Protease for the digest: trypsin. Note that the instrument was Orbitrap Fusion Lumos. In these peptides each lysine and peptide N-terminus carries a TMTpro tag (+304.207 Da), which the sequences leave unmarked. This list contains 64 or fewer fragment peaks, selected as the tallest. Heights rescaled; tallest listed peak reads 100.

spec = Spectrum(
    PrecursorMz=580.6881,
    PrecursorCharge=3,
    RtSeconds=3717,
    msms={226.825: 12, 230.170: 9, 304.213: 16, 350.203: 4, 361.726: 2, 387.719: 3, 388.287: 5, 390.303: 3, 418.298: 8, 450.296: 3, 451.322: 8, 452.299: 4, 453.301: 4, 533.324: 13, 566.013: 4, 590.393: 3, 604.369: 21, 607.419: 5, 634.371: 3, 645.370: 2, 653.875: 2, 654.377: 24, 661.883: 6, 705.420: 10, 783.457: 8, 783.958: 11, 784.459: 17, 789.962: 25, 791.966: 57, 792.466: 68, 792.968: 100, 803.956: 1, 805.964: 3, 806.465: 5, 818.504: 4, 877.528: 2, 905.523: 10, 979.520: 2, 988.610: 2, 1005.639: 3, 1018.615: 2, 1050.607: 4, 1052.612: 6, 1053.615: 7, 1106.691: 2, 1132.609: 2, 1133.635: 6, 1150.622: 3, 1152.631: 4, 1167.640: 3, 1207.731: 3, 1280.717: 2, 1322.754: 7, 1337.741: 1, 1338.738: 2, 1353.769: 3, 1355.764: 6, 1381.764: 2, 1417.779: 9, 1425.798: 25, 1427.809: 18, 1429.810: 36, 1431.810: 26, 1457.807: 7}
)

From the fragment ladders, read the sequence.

A neutral mass of 1739.042 Da follows from the precursor at m/z 580.6881 with charge 3+.

y ions, from the C-terminus, starting at water plus a proton (19.018):
y1 451.322: +432.304 = K(+304.21)
y2 607.419: +156.097 = R
y ion 1005.639: +398.220 = a gap (residues unknown)
y ion 1106.691: +101.052 = T
y ion 1207.731: +101.040 = T
y ion 1322.754: +115.023 = D
Subtracting the last y ion from MH+: 417.30 = L/I with the terminal +304.21

b-ion series, N-terminus onward, starting at 1.007 (a proton):
b1 418.298: +417.291 = L/I with the terminal +304.21
b2 533.324: +115.026 = D
b3 634.371: +101.047 = T
b ion 905.523: +271.152 = a gap (residues unknown)
b ion 1018.615: +113.092 = L/I
b ion 1133.635: +115.020 = D
Delta mass, final b ion to full peptide (MH+ minus water): 588.40 = possibly K(+304.21) + R

The complement of y 1005.639 lies 170.10 from b 905.523: possibly A + V, or G + L/I

Putting the steps together: LDTT[gap 170.10]LDRK. This is not a full sequence. Each L may be isoleucine.

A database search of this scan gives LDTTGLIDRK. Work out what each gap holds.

Gap 170.10 -> GL (170.106)
Calculated mass 1739.044 Da; observed 1739.042 Da.

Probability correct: 99%
Matched peaks: 304.213 y2^2+ | 361.726 y3^2+ | 390.303 a1 | 418.298 b1 | 451.322 y1 | 533.324 b2 | 590.393 y2-NH3 | 604.369 y8^2+ | 607.419 y2 | 634.371 b3 | 645.370 b9^2+ | 661.883 y9^2+ | 705.420 y3-NH3 | 818.504 y4-NH3 | 877.528 a6 | 905.523 b6 | 988.610 y6-NH3 | 1005.639 y6 | 1018.615 b7 | 1106.691 y7 | 1133.635 b8 | 1207.731 y8 | 1322.754 y9